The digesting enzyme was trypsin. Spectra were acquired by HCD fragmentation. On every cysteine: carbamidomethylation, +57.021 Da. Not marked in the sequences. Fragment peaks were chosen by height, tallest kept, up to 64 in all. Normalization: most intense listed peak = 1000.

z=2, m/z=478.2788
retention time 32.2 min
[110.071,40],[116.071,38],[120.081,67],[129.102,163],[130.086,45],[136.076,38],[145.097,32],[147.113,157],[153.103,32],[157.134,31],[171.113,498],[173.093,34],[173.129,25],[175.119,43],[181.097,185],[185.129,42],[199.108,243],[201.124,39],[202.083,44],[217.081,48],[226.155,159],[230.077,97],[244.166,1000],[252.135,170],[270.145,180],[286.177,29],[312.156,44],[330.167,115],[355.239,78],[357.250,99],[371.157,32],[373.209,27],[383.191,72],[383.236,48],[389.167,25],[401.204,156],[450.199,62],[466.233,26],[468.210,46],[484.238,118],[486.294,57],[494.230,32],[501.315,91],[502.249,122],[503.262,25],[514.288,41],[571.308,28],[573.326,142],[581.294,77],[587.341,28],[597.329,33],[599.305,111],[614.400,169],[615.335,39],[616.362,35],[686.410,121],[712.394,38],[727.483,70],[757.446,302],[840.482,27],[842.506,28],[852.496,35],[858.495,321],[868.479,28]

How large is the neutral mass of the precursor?
The value is 954.543 Da, the product of (m/z − 1.00728) and 2.

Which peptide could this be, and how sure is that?
NLELIEPK
Confidence: 0.90
Lower-ranked matches: NLLEIEPK, probability 0.05
Two adjacent residues could be the other way round.

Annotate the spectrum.
147.113  y1 +K
244.166  y2 +P
373.209  y3 +E
486.294  y4 +I
712.394  b6
129.102  y1-H2O
130.086  y1-NH3
226.155  y2-H2O

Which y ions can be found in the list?
y1, y2, y3 and y4.

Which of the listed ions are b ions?
b6.

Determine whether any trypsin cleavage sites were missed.
It has none.